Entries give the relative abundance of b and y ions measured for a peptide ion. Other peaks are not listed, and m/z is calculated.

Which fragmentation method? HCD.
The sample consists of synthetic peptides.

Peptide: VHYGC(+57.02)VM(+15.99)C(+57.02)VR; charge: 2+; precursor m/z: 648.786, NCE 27
[175.119,40] "y1"
[237.135,800] "b2"
[400.198,280] "b3"
[457.219,20] "b4"
[530.722,40] "y8^2"
[581.253,30] "y4"
[599.252,700] "y9^2"
[680.322,30] "y5"
[716.318,20] "b6"
[840.352,50] "y6"
[897.374,370] "y7"
[1060.437,1000] "y8"
[1122.453,20] "b9"

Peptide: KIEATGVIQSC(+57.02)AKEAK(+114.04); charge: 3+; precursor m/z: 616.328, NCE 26
[242.186,30] "b2"
[261.156,260] "y1"
[332.193,60] "y2"
[350.205,50] "b7^2"
[406.747,110] "b8^2"
[410.703,60] "y6^2"
[442.266,30] "b4"
[454.219,130] "y7^2"
[461.235,30] "y3"
[470.777,90] "b9^2"
[514.293,70] "b10^2"
[518.248,210] "y8^2"
[574.790,120] "y9^2"
[589.330,110] "y4"
[600.335,150] "b6"
[660.367,220] "y5"
[699.404,1000] "b7"
[703.359,40] "y12^2"
[758.395,140] "b14^2"
[793.914,390] "b15^2"
[803.399,240] "y14^2"
[812.488,500] "b8"
[820.398,240] "y6"
[859.941,70] "y15^2"
[907.430,660] "y7"
[940.546,90] "b9"
[1035.489,220] "y8"

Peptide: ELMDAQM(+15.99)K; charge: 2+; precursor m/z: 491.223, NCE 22
[147.113,80] "y1"
[243.134,310] "b2"
[294.148,140] "y2"
[370.159,690] "y6^2"
[374.174,40] "b3"
[422.207,200] "y3"
[426.701,60] "y7^2"
[493.244,460] "y4"
[560.238,20] "b5"
[608.271,1000] "y5"
[739.311,740] "y6"